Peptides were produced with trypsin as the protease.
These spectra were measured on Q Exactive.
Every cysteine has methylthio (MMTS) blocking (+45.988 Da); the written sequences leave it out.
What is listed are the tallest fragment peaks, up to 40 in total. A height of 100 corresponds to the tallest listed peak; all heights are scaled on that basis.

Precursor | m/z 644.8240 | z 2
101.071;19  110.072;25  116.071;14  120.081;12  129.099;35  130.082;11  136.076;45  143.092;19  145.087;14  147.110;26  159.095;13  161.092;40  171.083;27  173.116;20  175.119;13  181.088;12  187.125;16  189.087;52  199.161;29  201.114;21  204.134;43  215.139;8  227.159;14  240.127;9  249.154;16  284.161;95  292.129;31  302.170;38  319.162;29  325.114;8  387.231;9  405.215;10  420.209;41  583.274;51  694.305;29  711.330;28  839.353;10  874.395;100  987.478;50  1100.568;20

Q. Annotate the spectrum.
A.
- 874.395: y7
- 284.161: b3-H2O
- 189.087: b2
- 583.274: y5
- 987.478: y8
- 136.076: immonium Y
- 204.134: y2
- 420.209: y4
- 161.092: a2
- 302.170: b3
- 292.129: int(YQ)
- 694.305: y6-NH3
- 319.162: y3
- 711.330: y6
- 147.110: y1
- 1100.568: y9
- 101.071: immonium Q
- 405.215: int(LYQ)

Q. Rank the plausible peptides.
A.
  TSLLYQYTDGK	confident